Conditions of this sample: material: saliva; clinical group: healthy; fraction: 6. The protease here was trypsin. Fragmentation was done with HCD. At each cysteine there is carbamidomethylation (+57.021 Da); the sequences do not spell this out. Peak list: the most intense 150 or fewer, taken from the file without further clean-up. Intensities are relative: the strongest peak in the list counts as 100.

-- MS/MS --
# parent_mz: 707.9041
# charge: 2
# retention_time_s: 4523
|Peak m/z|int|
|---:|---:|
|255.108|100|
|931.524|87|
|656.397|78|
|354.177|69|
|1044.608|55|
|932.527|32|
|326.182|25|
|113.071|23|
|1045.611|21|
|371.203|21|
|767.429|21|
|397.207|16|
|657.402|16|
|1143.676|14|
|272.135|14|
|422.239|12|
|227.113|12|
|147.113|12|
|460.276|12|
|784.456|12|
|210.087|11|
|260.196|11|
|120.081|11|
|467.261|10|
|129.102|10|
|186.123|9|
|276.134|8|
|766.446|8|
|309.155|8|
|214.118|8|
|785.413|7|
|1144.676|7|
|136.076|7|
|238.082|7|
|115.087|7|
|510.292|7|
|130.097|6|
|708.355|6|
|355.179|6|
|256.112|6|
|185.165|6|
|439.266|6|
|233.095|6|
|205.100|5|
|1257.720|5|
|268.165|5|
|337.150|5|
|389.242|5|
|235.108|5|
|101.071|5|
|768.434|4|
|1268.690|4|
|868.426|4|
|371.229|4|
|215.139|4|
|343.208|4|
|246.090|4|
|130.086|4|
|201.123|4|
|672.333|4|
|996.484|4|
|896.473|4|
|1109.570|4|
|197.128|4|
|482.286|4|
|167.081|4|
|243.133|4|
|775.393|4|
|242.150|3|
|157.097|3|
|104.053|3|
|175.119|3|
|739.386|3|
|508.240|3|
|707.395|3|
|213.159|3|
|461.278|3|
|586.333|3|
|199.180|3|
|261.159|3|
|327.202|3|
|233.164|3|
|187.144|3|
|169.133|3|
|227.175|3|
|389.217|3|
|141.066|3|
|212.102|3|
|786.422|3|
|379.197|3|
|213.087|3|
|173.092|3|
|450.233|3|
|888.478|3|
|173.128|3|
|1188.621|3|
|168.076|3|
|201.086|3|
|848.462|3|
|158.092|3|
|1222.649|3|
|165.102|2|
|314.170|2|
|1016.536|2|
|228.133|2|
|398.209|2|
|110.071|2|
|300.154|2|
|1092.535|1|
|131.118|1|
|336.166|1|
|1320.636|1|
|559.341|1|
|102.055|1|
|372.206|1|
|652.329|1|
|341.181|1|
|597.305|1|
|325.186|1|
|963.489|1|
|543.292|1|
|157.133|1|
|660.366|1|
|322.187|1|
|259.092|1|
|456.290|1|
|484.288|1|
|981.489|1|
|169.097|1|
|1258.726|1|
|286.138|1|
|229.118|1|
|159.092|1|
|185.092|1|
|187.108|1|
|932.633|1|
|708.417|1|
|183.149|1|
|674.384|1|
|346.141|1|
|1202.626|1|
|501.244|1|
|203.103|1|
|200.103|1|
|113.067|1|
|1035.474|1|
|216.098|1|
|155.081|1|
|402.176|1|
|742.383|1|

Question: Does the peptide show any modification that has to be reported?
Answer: Yes, it has citrullination on R1.

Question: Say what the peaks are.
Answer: y1 at 147.11, y2 at 260.20, y3 at 389.24, y4 at 460.28, y5 at 559.34, y6 at 656.40, y7 at 784.46, y8 at 931.52, y9 at 1044.61, y10 at 1143.68, y11 at 1257.72, b2 at 272.14, b3 at 371.20, b4 at 484.29, b11 at 1268.69, y1-18 at 129.10, y1-17 at 130.09, y3-18 at 371.23, y7-18 at 766.45, y7-17 at 767.43, b2-17 at 255.11, b3-17 at 354.18, b4-17 at 467.26, b6-17 at 742.38, a1 at 130.10, a3 at 343.21, a4 at 456.29, PV-28 internal at 169.13, AE-28 internal at 173.09, VI-28 internal at 185.17, NV-28 internal at 186.12, PV internal at 197.13, AE internal at 201.09, VI internal at 213.16, NV internal at 214.12, EL-28 internal at 215.14, IF-28 internal at 233.16, EL internal at 243.13, IF internal at 261.16, PVA internal at 268.17, FQ internal at 276.13, VAE internal at 300.15, AEL internal at 314.17, QPV internal at 325.19, NVI internal at 327.20, IFQ internal at 389.22, PVAE internal at 397.21, PVAEL internal at 510.29, immonium Q at 101.07, immonium E at 102.06, immonium F at 120.08, b2-17 13C at 256.11, b3-17 13C at 355.18, b3 13C at 372.21, PVAE internal 13C at 398.21, y4 13C at 461.28, y6 13C at 657.40, y7-17 13C at 768.43, y8 13C at 932.53, y9 13C at 1045.61, y10 13C at 1144.68, y11 13C at 1258.73

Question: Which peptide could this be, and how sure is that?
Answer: R(cit)NVIFQPVAELK (99%)